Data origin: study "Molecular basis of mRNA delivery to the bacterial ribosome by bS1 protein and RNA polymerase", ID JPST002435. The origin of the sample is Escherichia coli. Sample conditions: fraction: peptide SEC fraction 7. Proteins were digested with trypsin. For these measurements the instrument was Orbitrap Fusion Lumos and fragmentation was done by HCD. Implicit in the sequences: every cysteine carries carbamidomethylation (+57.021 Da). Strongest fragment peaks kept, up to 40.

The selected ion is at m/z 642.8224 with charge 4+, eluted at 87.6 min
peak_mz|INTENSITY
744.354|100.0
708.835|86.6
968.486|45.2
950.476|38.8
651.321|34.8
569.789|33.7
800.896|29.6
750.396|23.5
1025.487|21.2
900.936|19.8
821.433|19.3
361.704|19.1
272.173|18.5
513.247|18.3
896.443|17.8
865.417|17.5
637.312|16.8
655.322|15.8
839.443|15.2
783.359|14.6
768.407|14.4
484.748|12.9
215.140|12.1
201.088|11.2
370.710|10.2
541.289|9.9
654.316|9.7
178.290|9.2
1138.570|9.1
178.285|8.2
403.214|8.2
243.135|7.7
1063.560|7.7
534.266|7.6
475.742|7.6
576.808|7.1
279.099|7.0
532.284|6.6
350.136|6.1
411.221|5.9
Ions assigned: internal-AE = 201.088 | a2 = 215.140 | b2 = 243.135 | y2 = 272.173 | internal-DY = 279.099 | internal-ADY = 350.136 | y3 = 403.214 | b7-H2O++ = 411.221 | b8-H2O++ = 475.742 | b8++ = 484.748 | y8++ = 513.247 | b9-H2O++ = 532.284 | y13+++ = 534.266 | b9++ = 541.289 | y9++ = 569.789 | b10++ = 576.808 | b5-H2O = 637.312 | y10++ = 651.321 | y5 = 654.316 | b5 = 655.322 | y11++ = 708.835 | y12++ = 744.354 | b6-H2O = 750.396 | b6 = 768.407 | y6 = 783.359 | y13++ = 800.896 | b7-H2O = 821.433 | b7 = 839.443 | y14++ = 865.417 | y7 = 896.443 | y15++ = 900.936 | b8-H2O = 950.476 | b8 = 968.486 | y8 = 1025.487 | b9-H2O = 1063.560 | y9 = 1138.570
Potential peptides:
1. EIQHFIAELADYLELENHMPR (0.99)
Modified residues: none; Chemical formula: C115H174N30O35S; Calculated monoisotopic mass: 2567.2479 Da; Mass error: +4.9 ppm; Matched intensity: 94%; From protein: HTH-type transcriptional repressor FabR (fabR, Q7A964); Location: 127-147; Neutral mass: 2567.260 Da; Residues whose order the peaks leave open: E1-I2, Q3-F5, N17-H18, P20-R21